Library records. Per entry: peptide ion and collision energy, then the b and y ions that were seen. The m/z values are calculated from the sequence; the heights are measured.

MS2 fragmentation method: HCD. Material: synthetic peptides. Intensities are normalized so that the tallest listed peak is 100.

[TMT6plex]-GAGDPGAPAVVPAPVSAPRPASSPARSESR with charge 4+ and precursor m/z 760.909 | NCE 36
175.119 2 y_1
262.151 8 y_2
358.229 1 b_2
415.250 1 b_3
478.226 1 y_4
530.277 46 b_4
584.643 10 y_17^3+
608.322 2 y_18^3+
640.673 32 y_19^3+
673.696 6 y_20^3+
684.351 20 b_6
699.366 1 y_13^2+
755.389 71 b_7
762.749 4 y_23^3+
778.400 1 y_15^2+
837.786 2 y_26^3+
876.461 13 y_17^2+
911.980 5 y_18^2+
923.478 18 b_9
927.161 2 b_28^3+
960.506 100 y_19^2+
1010.040 16 y_20^2+
1022.547 12 b_10
1059.574 7 y_21^2+
1095.093 5 y_22^2+
1121.615 6 b_11
1143.619 9 y_23^2+

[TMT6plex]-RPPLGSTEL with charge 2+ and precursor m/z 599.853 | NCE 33
132.102 7 y_1
261.145 4 y_2
347.234 7 b_4^2+
362.192 3 y_3
375.745 4 b_5^2+
386.271 28 b_1
419.261 8 b_6^2+
469.785 15 b_7^2+
534.306 100 b_8^2+
693.461 2 b_4
716.383 1 y_7
750.482 2 b_5
813.435 17 y_8
837.514 3 b_6
938.562 3 b_7

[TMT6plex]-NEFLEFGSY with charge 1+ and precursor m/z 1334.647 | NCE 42
182.081 1 y_1
344.213 43 b_1
473.256 100 b_2
620.324 52 b_3
733.408 14 b_4
862.451 7 b_5

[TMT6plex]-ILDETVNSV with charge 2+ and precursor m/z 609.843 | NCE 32
118.086 5 y_1
205.118 36 y_2
319.161 10 y_3
343.254 15 b_1
456.338 5 b_2
571.365 20 b_3
700.408 34 b_4
801.456 100 b_5
900.524 48 b_6
1014.567 22 b_7

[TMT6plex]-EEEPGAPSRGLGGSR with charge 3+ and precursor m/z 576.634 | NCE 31
175.119 8 y_1
359.213 4 b_1
376.194 2 y_4
443.746 4 y_9^2+
479.265 1 y_10^2+
488.255 8 b_2
489.278 2 y_5
546.299 9 y_6
556.302 100 y_12^2+
591.801 5 b_9^2+
617.298 50 b_3
620.823 11 y_13^2+
676.854 2 b_11^2+
685.345 8 y_14^2+
705.365 2 b_12^2+
733.875 3 b_13^2+
771.372 15 b_5
777.391 13 b_14^2+
842.409 16 b_6

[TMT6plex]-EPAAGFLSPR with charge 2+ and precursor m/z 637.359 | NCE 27
175.119 5 y_1
272.172 7 y_2
359.213 100 b_1
456.266 2 b_2
472.288 1 y_4
527.303 3 b_3
598.340 5 b_4
655.361 6 b_5
676.378 3 y_6
802.430 7 b_6
818.452 2 y_8
915.514 55 b_7
1002.546 9 b_8

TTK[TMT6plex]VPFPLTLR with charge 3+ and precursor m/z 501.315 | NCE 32
175.119 2 y_1
203.103 3 b_2
280.684 3 b_3^2+
300.197 8 y_5^2+
330.218 3 b_4^2+
373.732 1 y_6^2+
378.744 2 b_5^2+
389.251 3 y_3
422.258 3 y_7^2+
452.279 2 b_6^2+
502.335 5 y_4
560.361 59 b_3
599.388 71 y_5
650.421 4 y_9^2+
659.429 21 b_4
746.456 13 y_6
843.509 100 y_7
903.550 3 b_6

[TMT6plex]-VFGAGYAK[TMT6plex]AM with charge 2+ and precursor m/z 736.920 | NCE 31
329.239 100 b_1
476.307 38 b_2
533.328 17 b_3
572.805 3 y_9^2+
578.353 16 y_3
604.366 23 b_4
626.876 63 b_8^2+
649.390 22 y_4
661.387 12 b_5
662.395 56 b_9^2+
812.454 8 y_5
824.450 12 b_6
869.475 22 y_6
895.488 9 b_7
940.512 8 y_7
997.534 26 y_8
1144.602 47 y_9

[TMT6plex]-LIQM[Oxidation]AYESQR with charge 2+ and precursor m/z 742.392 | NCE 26
175.119 68 y_1
303.178 12 y_2
343.254 100 b_1
390.210 82 y_3
456.338 78 b_2
584.397 30 b_3
682.315 17 y_5
731.432 15 b_4
753.353 25 y_6
802.469 23 b_5
900.388 12 y_7
1028.447 42 y_8
1094.575 56 b_7
1141.531 61 y_9
1309.666 25 b_9

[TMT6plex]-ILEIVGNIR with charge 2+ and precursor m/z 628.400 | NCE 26
175.119 43 y_1
288.203 5 y_2
343.254 77 b_1
456.338 23 b_2
459.267 12 y_4
558.336 17 y_5
585.381 51 b_3
671.420 39 y_6
698.465 32 b_4
797.533 42 b_5
800.462 36 y_7
854.555 15 b_6
913.547 100 y_8
968.598 43 b_7
1081.682 26 b_8

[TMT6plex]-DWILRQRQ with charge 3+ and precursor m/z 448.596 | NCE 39
147.076 8 y_1
294.172 1 y_4^2+
303.178 15 y_2
345.197 97 b_1
350.714 3 y_5^2+
407.256 3 y_6^2+
431.236 16 y_3
457.276 15 b_5^2+
500.296 34 y_7^2+
521.306 8 b_6^2+
531.276 100 b_2
587.337 3 y_4
599.356 1 b_7^2+
644.361 28 b_3
757.445 4 b_4

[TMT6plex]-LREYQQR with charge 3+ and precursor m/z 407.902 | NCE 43
175.119 100 y_1
250.181 22 b_2^2+
303.178 28 y_2
314.703 25 b_3^2+
343.254 28 b_1
396.234 14 b_4^2+
431.236 26 y_3
440.225 8 y_6^2+
460.264 5 b_5^2+
524.293 6 b_6^2+
594.299 24 y_4
723.342 21 y_5